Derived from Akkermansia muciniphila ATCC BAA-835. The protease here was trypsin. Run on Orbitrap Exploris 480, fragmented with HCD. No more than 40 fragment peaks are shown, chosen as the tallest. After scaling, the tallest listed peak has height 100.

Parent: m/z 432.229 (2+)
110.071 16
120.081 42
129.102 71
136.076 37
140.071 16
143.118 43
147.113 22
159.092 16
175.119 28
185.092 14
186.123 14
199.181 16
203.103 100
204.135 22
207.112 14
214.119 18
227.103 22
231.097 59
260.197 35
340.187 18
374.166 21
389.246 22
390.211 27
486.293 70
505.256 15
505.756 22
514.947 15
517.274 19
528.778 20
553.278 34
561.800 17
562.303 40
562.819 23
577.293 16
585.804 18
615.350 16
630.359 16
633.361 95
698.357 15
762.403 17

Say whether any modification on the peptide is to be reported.
No.

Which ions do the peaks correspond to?
147.113 is y1+ +K | 260.197 is y2+ +L | 486.293 is y4+ +PE | 633.361 is y5+ +F | 762.403 is y6+ +E | 231.097 is b2+ +TE | 129.102 is y1-H2O+ | 615.350 is y5-H2O+ | 203.103 is a2+ | 227.103 is int PE | 340.187 is int PEL | 120.081 is imm F

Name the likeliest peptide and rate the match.
TEFPELK (almost certain, 99%)